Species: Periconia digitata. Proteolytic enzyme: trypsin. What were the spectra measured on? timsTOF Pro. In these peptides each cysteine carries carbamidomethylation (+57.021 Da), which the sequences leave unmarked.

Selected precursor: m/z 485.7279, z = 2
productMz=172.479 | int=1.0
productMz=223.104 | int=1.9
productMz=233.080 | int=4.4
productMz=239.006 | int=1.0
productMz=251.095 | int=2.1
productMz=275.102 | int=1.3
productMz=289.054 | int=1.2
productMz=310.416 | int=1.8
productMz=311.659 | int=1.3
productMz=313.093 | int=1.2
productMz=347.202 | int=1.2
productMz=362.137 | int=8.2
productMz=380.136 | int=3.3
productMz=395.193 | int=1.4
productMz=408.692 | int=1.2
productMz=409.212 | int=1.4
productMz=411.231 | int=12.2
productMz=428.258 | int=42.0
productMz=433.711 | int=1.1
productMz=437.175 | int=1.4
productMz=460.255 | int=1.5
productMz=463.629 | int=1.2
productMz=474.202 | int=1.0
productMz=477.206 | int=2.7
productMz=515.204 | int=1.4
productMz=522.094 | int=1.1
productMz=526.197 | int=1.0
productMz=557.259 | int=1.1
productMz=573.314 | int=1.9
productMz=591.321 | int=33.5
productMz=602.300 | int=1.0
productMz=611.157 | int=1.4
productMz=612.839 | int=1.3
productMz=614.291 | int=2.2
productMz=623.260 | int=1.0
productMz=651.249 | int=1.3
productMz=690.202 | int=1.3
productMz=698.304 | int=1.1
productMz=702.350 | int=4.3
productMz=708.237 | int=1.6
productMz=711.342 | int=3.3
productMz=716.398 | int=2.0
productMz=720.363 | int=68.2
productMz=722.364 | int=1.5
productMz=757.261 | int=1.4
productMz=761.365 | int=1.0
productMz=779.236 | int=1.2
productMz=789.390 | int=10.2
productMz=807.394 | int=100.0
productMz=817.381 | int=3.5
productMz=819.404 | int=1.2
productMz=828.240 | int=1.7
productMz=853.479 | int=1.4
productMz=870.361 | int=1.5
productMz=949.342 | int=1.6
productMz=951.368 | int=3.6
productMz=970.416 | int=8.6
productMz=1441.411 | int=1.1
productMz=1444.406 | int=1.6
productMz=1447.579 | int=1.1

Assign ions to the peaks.
223.10 (a2) | 362.14 (b3-H2O) | 395.19 (y7-H2O^2) | 411.23 (y4-NH3) | 428.26 (y4) | 591.32 (y5) | 702.35 (y6-H2O) | 720.36 (y6) | 789.39 (y7-H2O) | 807.39 (y7)

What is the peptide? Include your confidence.
YSEYPGVR (secure, 99%)

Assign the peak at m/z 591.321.
The peak at m/z 591.321 is y5: the last 5 residues (YPGVR), charge 1+.